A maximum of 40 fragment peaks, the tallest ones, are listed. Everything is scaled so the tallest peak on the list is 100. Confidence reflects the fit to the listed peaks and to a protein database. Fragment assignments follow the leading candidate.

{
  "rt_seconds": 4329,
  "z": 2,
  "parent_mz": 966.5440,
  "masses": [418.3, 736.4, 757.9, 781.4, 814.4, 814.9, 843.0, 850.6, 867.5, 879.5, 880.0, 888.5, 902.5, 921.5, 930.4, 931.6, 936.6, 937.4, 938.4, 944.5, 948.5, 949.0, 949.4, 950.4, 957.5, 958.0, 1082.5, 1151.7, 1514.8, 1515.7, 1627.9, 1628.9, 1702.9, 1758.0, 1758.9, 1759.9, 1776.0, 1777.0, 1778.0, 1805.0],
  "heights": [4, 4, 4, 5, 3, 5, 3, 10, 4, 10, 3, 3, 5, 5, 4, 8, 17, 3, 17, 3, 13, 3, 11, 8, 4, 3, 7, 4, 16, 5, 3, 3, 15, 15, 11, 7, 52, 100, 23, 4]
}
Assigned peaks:
| m/z | ion |
|---|---|
| 418.3 | b1 |
| 757.9 | y9++ |
| 781.4 | y6 |
| 850.6 | b2 |
| 879.5 | b9++ |
| 948.5 | b3-NH3 |
| 957.5 | parent-H2O++ |
| 1082.5 | y8 |
| 1151.7 | b4 |
| 1514.8 | y9 |
| 1628.9 | b8 |
| 1758.0 | b9 |
| 1758.9 | b9 13C |
What it could be:
1. [+304.2071]-IK[+304.2071]DWSYNLER: 0.99
Elemental formula: C76[13C]14H140N18[15N]4O24 | Calculated monoisotopic mass: 1931.0762 Da | Precursor error: -1.4 ppm | Explained intensity: 25% | Backbone bonds with an ion: 5 of 9 | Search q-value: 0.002 | From protein: FAD-binding protein (KY5_6674, A0A291QJE3) | Peptide ends: one end was not made by the enzyme

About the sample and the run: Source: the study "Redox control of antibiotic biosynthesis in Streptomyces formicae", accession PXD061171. Species sampled: Streptomyces formicae. Conditions of this sample: material: whole-cell biomass; medium: SFM agar; time: 5 days growth. Digest: trypsin. Instrument: Orbitrap Eclipse; fragmentation: CID. Fragment masses are of low resolution, good to about 0.5 m/z.